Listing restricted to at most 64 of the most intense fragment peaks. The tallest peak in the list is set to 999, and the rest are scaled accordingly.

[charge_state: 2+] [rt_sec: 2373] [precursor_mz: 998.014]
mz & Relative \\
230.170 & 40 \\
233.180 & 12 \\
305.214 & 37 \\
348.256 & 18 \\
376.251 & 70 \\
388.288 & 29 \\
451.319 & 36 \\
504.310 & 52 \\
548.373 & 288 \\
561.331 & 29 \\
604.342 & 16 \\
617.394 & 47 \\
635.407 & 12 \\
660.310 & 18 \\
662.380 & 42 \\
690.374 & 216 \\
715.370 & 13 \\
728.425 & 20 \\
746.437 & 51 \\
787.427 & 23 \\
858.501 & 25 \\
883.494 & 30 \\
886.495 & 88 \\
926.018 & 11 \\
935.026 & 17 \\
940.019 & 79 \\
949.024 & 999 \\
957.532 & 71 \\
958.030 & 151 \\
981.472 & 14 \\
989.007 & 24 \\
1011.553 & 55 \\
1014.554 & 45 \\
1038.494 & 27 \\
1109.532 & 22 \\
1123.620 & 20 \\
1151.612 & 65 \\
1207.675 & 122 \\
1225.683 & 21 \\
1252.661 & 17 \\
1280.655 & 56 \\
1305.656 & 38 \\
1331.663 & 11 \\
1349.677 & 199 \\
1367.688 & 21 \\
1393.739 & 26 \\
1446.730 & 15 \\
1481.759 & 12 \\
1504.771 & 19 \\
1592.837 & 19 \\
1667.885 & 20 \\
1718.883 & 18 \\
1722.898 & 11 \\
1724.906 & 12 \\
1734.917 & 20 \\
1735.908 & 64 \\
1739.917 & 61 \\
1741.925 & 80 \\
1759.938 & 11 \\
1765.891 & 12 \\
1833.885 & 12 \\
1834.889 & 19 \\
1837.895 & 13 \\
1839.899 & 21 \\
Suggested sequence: [TMTpro]-AQGEPVAGHES[Phospho]PK[TMTpro]
Certainty: confident
Runners-up: none close
Molecular formula: C71[13C]14H138N19[15N]4O29P
Bond coverage: 12 of 12
From protein: Protein transport protein Sec31A (SEC31A, O94979)
Organism: Homo sapiens
Peaks accounted for:
305.214 tag ion
348.256 a1
376.251 b1
451.319 y1
504.310 b2
548.373 y2
561.331 b3
604.342 y9-98^2+
617.394 y3-98
662.380 a4
690.374 b4
715.370 y3
746.437 y4-98
787.427 b5
858.501 a6
883.494 y5-98
886.495 b6
949.024 precursor-98^2+
957.532 b7
981.472 y5
989.007 precursor-18^2+
1011.553 y7-98
1014.554 b8
1038.494 y6
1109.532 y7
1123.620 a9
1151.612 b9
1207.675 y9-98
1252.661 a10
1280.655 b10
1305.656 y9
1349.677 b11-98
1393.739 y11-98
1446.730 b12-98

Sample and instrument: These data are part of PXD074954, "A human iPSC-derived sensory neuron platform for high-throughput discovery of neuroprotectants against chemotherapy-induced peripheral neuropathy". Sample species: Homo sapiens. Sample conditions: run type: fraction series; extract: Fe-NTA phosphopeptide enrichment; fraction: 11. The digest was prepared with trypsin. For these measurements the instrument was Orbitrap Ascend and fragmentation was done by HCD.